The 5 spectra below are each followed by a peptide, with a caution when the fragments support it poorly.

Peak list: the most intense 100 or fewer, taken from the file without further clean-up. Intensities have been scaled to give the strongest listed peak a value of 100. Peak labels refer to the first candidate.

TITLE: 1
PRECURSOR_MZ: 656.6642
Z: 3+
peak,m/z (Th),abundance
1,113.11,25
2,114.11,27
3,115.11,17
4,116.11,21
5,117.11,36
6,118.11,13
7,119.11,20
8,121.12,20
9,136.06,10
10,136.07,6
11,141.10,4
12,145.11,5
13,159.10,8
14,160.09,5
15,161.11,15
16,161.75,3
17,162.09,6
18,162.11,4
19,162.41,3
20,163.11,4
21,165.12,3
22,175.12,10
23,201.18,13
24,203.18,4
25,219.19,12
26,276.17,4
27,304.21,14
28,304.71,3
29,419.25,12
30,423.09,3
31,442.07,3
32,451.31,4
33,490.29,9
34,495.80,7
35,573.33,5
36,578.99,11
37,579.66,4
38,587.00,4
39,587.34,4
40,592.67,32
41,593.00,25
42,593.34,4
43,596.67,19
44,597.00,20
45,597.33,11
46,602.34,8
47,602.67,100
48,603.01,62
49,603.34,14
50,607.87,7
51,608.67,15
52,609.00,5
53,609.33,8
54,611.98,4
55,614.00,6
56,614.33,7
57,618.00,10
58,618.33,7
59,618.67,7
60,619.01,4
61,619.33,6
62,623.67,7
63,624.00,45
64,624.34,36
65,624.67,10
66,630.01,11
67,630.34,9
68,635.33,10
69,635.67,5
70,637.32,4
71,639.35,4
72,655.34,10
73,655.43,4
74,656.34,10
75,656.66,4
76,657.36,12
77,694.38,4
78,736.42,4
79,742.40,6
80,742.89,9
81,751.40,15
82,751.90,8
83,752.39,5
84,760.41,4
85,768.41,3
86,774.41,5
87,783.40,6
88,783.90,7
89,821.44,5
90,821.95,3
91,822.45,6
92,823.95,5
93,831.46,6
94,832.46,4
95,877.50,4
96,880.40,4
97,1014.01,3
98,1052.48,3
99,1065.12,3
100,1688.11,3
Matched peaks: y1 175.12, y2^2+ 304.21, y3 774.41, b1 419.25, b2 490.29, b3 637.32, b5 880.40, y5-H3PO4 877.50, y6-H3PO4^2+ 495.80, b3-CH4SO 573.33, a3 609.33, precursor-H3PO4^3+ 624.00, precursor-CH4SO^3+ 635.33, precursor^3+ 656.66, reporter 113.11, reporter 114.11, reporter 115.11, reporter 116.11, reporter 117.11, reporter 118.11, reporter 119.11, reporter 121.12, y2^2+ isotope 304.71, precursor-H3PO4^3+ isotope 624.34, precursor-H3PO4^3+ 2nd isotope 624.67, precursor-CH4SO^3+ isotope 635.67
Best candidate: [iTRAQ8plex]-NAM[Oxidation]NEINSS[Phospho]K[iTRAQ8plex]R
Confidence: 0.80
Close rivals: [iTRAQ8plex]-NAM[Oxidation]NEINS[Phospho]SK[iTRAQ8plex]R, 0.15
The peaks do not settle the modification site.

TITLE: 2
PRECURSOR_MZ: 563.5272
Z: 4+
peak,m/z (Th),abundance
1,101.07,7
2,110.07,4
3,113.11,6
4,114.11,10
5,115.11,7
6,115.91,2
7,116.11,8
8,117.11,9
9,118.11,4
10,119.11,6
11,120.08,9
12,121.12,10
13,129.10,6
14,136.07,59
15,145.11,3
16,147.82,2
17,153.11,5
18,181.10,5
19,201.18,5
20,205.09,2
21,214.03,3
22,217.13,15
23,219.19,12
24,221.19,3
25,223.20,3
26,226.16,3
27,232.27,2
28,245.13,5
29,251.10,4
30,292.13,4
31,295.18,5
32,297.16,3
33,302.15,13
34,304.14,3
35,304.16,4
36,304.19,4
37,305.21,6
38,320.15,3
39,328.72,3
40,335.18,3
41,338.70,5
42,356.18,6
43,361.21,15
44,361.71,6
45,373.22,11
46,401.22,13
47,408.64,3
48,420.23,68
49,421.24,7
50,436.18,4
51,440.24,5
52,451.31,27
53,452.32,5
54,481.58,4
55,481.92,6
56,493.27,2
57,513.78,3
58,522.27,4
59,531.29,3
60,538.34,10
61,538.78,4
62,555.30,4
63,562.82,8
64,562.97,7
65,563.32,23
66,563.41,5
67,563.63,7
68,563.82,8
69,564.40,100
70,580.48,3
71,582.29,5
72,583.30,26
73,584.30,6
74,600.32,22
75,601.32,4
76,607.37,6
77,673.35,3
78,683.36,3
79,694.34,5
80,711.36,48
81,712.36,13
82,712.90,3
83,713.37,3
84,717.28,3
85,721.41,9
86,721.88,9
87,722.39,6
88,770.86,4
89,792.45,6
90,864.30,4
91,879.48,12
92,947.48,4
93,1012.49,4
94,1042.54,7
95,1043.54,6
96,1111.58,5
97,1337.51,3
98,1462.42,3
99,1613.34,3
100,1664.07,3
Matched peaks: y1 451.31, y1^2+ 226.16, y2 538.34, y11^2+ 770.86, b1 420.23, b2 583.30, b3 711.36, b6 1012.49, b7 1111.58, y3-H3PO4 607.37, y3-H3PO4^2+ 304.19, y4-H3PO4 721.41, y4-H3PO4^2+ 361.21, y5-H3PO4 792.45, y6-H3PO4 879.48, y6-H3PO4^2+ 440.24, y7-H3PO4 1042.54, y10-H3PO4^2+ 673.35, y11-H3PO4^2+ 721.88, a2 555.30, a3 683.36, int FG 205.09, int PF-CO 217.13, int PF 245.13, int YS 251.10, int YQ 292.13, int PFG 302.15, int FGV 304.16, int PFGV 401.22, immonium Q 101.07, immonium Y 136.07, cleaved tag 305.21, reporter 113.11, reporter 114.11, reporter 115.11, reporter 116.11, reporter 117.11, reporter 118.11, reporter 119.11, reporter 121.12, y4-H3PO4^2+ isotope 361.71, b1 isotope 421.24, b2 isotope 584.30, b3 isotope 712.36, b3 2nd isotope 713.37, y7-H3PO4 isotope 1043.54
Best candidate: [iTRAQ8plex]-DYQPFGVYSANS[Phospho]SK[iTRAQ8plex]
Confidence: 0.99

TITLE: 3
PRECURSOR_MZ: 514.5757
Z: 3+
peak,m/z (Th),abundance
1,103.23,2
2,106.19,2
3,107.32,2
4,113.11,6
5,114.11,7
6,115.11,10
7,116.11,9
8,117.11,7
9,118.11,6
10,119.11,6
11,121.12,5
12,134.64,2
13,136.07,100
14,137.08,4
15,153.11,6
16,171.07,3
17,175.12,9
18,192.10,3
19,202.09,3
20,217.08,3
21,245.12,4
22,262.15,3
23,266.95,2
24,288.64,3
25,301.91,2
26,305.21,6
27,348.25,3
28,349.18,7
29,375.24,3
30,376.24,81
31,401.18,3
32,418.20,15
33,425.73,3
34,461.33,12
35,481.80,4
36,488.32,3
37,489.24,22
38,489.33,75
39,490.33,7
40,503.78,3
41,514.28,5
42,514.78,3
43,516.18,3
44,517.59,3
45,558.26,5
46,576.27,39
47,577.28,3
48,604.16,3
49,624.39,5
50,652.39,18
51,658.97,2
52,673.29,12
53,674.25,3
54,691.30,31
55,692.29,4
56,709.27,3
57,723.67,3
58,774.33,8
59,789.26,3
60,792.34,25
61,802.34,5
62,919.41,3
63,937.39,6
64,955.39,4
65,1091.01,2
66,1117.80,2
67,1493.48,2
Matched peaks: y1 175.12, y2 262.15, y3 349.18, y4 516.18, y6 674.25, y7 789.26, b1 376.24, b2 489.33, b3 652.39, y2-NH3 245.12, y4-H3PO4 418.20, y5-H3PO4 489.24, y6-H3PO4 576.27, y6-H3PO4^2+ 288.64, y7-H3PO4 691.30, y8-H3PO4 792.34, y9-H3PO4 955.39, a1 348.25, a2 461.33, a3 624.39, int TD 217.08, immonium Y 136.07, reporter 113.11, reporter 114.11, reporter 115.11, reporter 116.11, reporter 117.11, reporter 118.11, reporter 119.11, reporter 121.12, immonium Y isotope 137.08, b2 isotope 490.33
Best candidate: [iTRAQ8plex]-ALYTDSAS[Phospho]SSR
Confidence: 0.95

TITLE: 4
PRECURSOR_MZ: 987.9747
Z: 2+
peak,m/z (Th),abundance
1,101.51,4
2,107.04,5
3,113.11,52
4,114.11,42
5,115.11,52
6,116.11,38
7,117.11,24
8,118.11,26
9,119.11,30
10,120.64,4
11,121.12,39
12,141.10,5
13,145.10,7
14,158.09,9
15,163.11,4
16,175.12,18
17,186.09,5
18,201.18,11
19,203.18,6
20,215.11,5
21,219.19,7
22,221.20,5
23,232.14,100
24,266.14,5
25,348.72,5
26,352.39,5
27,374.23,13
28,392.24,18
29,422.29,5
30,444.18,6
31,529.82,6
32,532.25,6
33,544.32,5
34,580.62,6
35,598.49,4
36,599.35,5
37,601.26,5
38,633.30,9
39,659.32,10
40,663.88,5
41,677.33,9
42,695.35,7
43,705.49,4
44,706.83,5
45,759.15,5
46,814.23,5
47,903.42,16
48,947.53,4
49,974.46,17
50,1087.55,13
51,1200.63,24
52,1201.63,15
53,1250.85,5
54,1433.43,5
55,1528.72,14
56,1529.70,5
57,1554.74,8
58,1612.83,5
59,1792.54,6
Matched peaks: y1 175.12, y2 232.14, y5 532.25, y10 903.42, y11 974.46, y12 1087.55, y13 1200.63, b1 392.24, y1-NH3 158.09, y2-NH3 215.11, y4-NH3 444.18, b4-H3PO4 677.33, int AN 186.09, reporter 113.11, reporter 114.11, reporter 115.11, reporter 116.11, reporter 117.11, reporter 118.11, reporter 119.11, reporter 121.12, y13 isotope 1201.63
Best candidate: [iTRAQ8plex]-STS[Phospho]DLLAGGASVANDGR
Confidence: 0.50
Close rivals: [iTRAQ8plex]-S[Phospho]TSDLLAGGASVANDGR, 0.30; [iTRAQ8plex]-ST[Phospho]SDLLAGGASVANDGR, 0.15
The peaks do not settle the modification site.

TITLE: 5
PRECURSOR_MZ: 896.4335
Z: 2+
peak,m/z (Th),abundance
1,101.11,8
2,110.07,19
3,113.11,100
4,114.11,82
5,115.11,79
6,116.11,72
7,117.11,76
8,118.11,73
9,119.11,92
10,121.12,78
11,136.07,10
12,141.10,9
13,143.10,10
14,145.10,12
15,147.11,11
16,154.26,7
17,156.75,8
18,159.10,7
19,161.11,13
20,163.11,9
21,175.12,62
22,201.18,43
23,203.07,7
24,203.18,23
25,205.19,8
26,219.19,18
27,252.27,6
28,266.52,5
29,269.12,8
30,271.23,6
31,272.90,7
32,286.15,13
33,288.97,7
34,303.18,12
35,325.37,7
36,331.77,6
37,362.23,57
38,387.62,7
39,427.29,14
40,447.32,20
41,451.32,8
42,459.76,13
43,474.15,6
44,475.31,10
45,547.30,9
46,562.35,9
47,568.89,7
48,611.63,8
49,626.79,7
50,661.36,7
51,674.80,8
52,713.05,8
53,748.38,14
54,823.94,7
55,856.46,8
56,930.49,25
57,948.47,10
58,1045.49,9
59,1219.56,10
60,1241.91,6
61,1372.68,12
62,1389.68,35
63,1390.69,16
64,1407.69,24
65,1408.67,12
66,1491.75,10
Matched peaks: y1 175.12, y2 303.18, y4 547.30, y5 661.36, y6 748.38, b1 362.23, b2 475.31, b3 562.35, y2-NH3 286.15, y8-H3PO4 930.49, y9-H3PO4 1045.49, y11-H3PO4 1219.56, a2 447.32, reporter 113.11, reporter 114.11, reporter 115.11, reporter 116.11, reporter 117.11, reporter 118.11, reporter 119.11, reporter 121.12
Best candidate: [iTRAQ8plex]-GLSSDS[Phospho]LSNMIQR
Confidence: 0.60
Close rivals: [iTRAQ8plex]-GLSS[Phospho]DSLSNMIQR, 0.35
The peaks do not settle the modification site.

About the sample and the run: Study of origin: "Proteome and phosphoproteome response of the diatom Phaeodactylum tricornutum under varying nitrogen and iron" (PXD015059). The sample comes from Phaeodactylum tricornutum. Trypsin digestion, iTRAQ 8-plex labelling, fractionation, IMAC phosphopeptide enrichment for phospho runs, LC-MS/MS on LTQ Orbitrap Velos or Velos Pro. The peptides result from digestion with trypsin. Which instrument? LTQ Orbitrap Velos.